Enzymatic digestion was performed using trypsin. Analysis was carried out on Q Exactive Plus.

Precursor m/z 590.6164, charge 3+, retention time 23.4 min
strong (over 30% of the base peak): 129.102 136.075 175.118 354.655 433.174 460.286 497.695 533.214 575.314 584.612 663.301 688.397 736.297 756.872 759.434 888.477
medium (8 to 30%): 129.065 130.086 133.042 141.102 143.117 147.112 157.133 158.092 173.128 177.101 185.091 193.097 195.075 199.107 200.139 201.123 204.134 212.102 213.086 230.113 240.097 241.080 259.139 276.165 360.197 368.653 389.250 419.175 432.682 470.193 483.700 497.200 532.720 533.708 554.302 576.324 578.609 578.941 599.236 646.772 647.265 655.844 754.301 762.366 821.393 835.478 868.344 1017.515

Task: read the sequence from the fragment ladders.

The neutral mass is 1768.827 Da for the 3+ precursor at m/z 590.6164.

Beginning at water plus a proton (19.018), read the y ions from the C-terminus:
y1 175.118: +156.100 = R
y2 276.165: +101.047 = T
y3 389.250: +113.085 = L/I
y4 460.286: +71.036 = A
y5 575.314: +115.028 = D
y6 688.397: +113.083 = L/I
y7 759.434: +71.037 = A
y8 888.477: +129.043 = E
y9 1017.515: +129.038 = E
Interval from the last y ion to the full peptide (MH+): 752.32 = a gap of unknown composition

From these steps alone: [752.32]EEALDALTR. Each L may be isoleucine.

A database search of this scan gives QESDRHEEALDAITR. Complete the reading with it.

Gap 752.32 -> QESDRH (752.320)
The whole peptide comes to 1768.834 Da, against 1768.827 measured.

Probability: 99%
Peak labels:
y1-NH3 158.092
y1 175.118
a2 230.113
b2-H2O 240.097
b2-NH3 241.080
y2-NH3 259.139
y2 276.165
b6-NH3++ 368.653
y3 389.250
b7-H2O++ 432.682
b7-NH3++ 433.174
y4 460.286
b8-H2O++ 497.200
b8-NH3++ 497.695
b9-H2O++ 532.720
b9-NH3++ 533.214
y5 575.314
precursor-H2O+++ 584.612
b5-NH3 599.236
b11-H2O++ 646.772
b11-NH3++ 647.265
y11++ 655.844
y6 688.397
b6-NH3 736.297
y13++ 756.872
y7 759.434
y14++ 821.393
y8 888.477
y9 1017.515